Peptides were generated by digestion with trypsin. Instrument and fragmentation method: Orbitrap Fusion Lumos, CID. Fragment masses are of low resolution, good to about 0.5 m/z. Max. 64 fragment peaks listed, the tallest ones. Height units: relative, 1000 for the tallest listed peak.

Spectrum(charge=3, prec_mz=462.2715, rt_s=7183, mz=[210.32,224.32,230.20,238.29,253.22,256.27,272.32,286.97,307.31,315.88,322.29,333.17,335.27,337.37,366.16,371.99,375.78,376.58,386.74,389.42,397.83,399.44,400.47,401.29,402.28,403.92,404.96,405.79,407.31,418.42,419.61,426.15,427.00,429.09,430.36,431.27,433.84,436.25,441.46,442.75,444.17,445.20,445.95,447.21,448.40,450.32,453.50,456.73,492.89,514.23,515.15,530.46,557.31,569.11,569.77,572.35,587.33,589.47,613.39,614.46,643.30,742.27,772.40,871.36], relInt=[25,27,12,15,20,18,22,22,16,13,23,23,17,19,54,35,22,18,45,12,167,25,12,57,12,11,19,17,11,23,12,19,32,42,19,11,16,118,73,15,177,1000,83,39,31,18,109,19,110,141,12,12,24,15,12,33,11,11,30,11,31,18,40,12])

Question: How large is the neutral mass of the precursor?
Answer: A neutral mass of 1383.793 Da follows from (m/z − 1.00728) × 3.

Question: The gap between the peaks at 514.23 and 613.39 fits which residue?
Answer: That is a gap of 99.16, so it matches valine (V) (residue mass 99.07).

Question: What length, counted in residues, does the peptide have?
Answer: Number of residues: 10.

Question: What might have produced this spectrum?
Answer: (+229.16)-QTLAEVIEPR
ID confidence: 0.99

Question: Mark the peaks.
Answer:
b5++: 386.74
y3: 401.29
y3 M+1: 402.28
b6++: 436.25
b7++: 492.89
y4: 514.23
y4 M+1: 515.15
b8++: 557.31
b3: 572.35
y5: 613.39
y5 M+1: 614.46
b4: 643.30
b5: 772.40

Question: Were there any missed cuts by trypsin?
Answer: Missed cleavages: none.

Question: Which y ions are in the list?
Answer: y3, y4 and y5.

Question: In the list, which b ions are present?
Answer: b3, b4, b5, b6, b7 and b8.